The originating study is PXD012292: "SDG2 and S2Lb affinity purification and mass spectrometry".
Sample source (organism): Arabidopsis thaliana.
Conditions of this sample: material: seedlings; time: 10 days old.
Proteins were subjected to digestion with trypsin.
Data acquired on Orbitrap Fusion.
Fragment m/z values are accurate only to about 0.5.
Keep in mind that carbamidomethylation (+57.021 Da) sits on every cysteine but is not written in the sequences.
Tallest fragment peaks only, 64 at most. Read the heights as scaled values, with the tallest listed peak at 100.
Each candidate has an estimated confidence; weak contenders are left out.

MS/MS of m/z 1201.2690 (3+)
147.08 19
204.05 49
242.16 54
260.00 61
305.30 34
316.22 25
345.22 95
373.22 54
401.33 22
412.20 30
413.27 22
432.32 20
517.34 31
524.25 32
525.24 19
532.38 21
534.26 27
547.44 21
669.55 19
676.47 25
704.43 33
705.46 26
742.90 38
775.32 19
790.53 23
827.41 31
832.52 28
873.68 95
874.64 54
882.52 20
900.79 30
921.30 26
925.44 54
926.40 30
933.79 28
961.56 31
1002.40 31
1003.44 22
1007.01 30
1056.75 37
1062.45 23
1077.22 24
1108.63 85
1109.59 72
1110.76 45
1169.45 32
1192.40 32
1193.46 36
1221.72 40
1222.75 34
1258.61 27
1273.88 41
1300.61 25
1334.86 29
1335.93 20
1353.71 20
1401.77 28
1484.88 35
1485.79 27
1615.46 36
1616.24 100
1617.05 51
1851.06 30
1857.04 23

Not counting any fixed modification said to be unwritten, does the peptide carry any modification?
No, none.

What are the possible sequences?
{"DSGIPFAIVRPCALTEEPAGADLIFEQGDNITGK": "very high"}

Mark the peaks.
mz,ion
147.08,y1+
204.05,y2+
305.30,y3+
532.38,y5+
704.43,y7+
832.52,y8+
961.56,y9+
1108.63,y10+
1221.72,y11+
1334.86,y12+
873.68,y17++
1002.40,y19++
1273.88,y24++
1615.46,y30++
373.22,b4+
1056.75,b10+
1857.04,b17+
1077.22,b21++
242.16,b3-H2O+
882.52,b9-H2O+
401.33,y4-NH3+ or b8++
1222.75,y11+ M+1
1335.93,y12+ M+1

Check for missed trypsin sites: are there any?
Missed cleavages: none.

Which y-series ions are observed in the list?
y1, y2, y3, y5, y7, y8, y9, y10, y11, y12, y17, y19, y24 and y30.

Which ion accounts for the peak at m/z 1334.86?
The ion at m/z 1334.86 is y12+, corresponding to the last 12 residues (LIFEQGDNITGK), charge 1+.

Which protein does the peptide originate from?
NAD(P)-binding Rossmann-fold superfamily protein (At4g18810, F4JRN8), residues 490 to 523; the same sequence is also encoded elsewhere (other genes: 2).